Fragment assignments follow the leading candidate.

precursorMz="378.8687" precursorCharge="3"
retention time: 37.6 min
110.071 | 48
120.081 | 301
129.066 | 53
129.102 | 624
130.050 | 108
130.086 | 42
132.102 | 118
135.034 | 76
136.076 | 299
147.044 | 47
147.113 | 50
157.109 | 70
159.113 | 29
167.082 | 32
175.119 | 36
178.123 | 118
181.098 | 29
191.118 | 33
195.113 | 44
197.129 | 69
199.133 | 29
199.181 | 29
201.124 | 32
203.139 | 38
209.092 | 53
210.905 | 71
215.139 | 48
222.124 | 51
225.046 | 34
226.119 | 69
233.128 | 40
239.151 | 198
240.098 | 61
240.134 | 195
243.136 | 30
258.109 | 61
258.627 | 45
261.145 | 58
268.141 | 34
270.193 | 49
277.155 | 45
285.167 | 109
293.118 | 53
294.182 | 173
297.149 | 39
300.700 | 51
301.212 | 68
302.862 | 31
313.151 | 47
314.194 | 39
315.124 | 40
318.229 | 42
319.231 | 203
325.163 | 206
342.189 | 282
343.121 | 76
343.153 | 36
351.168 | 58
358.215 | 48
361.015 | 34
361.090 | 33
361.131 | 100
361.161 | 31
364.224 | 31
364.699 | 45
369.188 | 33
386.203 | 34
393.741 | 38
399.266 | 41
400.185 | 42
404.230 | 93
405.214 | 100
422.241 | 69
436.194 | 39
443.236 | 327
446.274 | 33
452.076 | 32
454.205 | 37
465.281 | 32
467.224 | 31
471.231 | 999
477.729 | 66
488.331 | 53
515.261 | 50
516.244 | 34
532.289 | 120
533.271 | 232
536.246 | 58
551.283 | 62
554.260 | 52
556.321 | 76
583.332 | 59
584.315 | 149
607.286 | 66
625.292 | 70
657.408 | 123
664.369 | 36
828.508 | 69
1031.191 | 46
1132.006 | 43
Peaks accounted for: 294.182: y2, 422.241: y3, 551.283: y4, 664.369: y5, 285.167: b2, 342.189: b3, 471.231: b4, 584.315: b5, 277.155: y2-NH3, 404.230: y3-H2O, 405.214: y3-NH3, 533.271: y4-H2O, 268.141: b2-NH3, 325.163: b3-NH3, 454.205: b4-NH3, 314.194: a3, 443.236: a4, 556.321: a5, 386.203: int EQK, 120.081: immonium F
Match: RQGELEQKF
Posterior probability: 99%
Modified residues: none
Mass error: +1.2 ppm
Share of listed intensity explained: 39%
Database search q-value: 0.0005
Species: Homo sapiens
Measured neutral mass: 1133.584 Da
Residues whose order the peaks leave open: R1-Q2, K8-F9

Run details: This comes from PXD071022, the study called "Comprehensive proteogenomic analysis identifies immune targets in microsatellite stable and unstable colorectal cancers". Material from Homo sapiens was analysed. Recorded for this sample: material: primary tumor tissue (colon); clinical group: gastrointestinal stromal tumor; extract: HLA class I peptides (W6/32 immunoprecipitation). Protease digestion: not performed. Which instrument? Orbitrap Ascend.